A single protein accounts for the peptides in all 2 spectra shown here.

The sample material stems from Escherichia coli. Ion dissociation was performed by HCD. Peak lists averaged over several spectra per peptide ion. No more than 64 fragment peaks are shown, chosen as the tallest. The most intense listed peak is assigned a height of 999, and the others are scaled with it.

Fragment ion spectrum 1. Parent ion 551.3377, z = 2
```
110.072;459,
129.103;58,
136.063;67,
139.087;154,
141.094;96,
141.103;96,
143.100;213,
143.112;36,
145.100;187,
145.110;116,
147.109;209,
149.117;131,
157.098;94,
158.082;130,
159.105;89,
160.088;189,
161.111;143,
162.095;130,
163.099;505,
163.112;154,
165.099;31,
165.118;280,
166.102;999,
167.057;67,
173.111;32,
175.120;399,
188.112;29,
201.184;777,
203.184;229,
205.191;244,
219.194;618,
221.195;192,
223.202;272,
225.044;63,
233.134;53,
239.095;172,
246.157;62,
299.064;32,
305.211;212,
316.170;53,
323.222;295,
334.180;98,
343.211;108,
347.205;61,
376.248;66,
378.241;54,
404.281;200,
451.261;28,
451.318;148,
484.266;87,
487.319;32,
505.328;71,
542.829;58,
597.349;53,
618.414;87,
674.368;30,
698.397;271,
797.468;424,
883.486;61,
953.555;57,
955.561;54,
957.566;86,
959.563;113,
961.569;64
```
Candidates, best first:
- (+304.21)-VTIHTAR	almost certain
Fragment annotation:
110.072: imm. H
175.120: y1
246.157: y2
305.211: whole tag
347.205: y3
378.241: b4^2+
404.281: b1
484.266: y4
487.319: b2-H2O
505.328: b2
542.829: prec-NH3^2+
597.349: y5
618.414: b3
698.397: y6

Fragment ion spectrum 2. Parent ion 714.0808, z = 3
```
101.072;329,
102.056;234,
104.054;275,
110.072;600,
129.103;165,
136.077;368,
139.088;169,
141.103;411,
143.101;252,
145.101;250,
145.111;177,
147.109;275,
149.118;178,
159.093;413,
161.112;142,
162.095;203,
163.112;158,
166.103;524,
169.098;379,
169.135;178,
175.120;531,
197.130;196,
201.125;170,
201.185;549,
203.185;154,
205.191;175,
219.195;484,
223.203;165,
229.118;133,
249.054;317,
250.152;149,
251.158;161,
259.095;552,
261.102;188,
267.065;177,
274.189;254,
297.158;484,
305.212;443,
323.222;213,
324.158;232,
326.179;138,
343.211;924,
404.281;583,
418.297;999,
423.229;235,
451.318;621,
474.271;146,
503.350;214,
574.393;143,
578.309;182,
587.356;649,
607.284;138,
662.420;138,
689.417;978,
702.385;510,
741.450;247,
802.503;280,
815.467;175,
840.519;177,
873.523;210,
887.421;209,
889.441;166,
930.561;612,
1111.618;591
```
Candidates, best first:
- (+304.21)-VVADIAGVPAQIN(+0.98)IAEVR	almost certain
Fragment annotation:
101.072: imm. Q
102.056: imm. E
175.120: y1
274.189: y2
297.158: internal PAQ
305.212: whole tag
404.281: b1
474.271: y4
503.350: b2
574.393: b3
587.356: y5
689.417: b4
702.385: y6
802.503: b5
815.467: y7
930.561: b7
1111.618: y10

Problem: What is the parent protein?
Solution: Small ribosomal subunit protein uS3 (rpsC, P0A7V3).

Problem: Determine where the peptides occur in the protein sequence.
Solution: VTIHTAR (66-72), VVADIAGVPAQINIAEVR (90-107).

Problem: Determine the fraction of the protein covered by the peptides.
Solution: Coverage: 25 of 233 residues, 11%.